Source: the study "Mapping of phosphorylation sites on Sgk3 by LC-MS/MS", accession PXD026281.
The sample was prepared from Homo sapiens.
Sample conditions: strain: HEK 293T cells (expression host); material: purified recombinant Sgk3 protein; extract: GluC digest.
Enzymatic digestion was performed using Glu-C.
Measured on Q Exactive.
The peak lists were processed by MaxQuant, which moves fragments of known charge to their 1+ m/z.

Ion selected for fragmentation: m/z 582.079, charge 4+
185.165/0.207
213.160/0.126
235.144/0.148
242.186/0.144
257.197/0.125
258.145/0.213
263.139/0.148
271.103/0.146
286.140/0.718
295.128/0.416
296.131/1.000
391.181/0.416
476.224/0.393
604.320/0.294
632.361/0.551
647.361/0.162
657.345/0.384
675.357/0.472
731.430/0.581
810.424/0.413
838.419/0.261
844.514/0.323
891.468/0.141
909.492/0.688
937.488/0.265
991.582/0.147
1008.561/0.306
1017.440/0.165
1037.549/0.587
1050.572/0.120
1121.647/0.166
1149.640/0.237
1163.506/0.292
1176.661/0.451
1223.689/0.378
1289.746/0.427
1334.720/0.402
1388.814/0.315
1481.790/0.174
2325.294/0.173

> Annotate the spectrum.
391.181 [y3 +KDE] | 632.361 [y5 +LK] | 731.430 [y6 +V] | 844.514 [y7 +L] | 991.582 [y8 +F] | 1176.661 [y10 +GQ] | 1289.746 [y11 +L] | 1388.814 [y12 +V] | 476.224 [b4] | 604.320 [b5 +K] | 675.357 [b6 +A] | 838.419 [b7 +Y] | 937.488 [b8 +V] | 1149.640 [b10 +VL] | 1334.720 [b12 +GQ] | 1481.790 [b13 +F] | 657.345 [b6-H2O] | 647.361 [a6] | 810.424 [a7] | 909.492 [a8] | 1121.647 [a10] | 2325.294 [precursor] | 185.165 [internal VL-CO] | 213.160 [internal VL] | 235.144 [internal YV-CO] | 242.186 [internal LK] | 257.197 [internal KK] | 263.139 [internal YV]

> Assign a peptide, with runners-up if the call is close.
RGFDKAYVVLGQFLVLKKDE [secure]

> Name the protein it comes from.
Barrier-to-autointegration factor (BANF1, O75531), residues 37 to 56.

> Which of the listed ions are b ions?
b4, b5, b6, b7, b8, b10, b12 and b13.

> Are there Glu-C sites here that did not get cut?
Missed sites: 0.

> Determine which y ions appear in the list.
y3, y5, y6, y7, y8, y10, y11 and y12.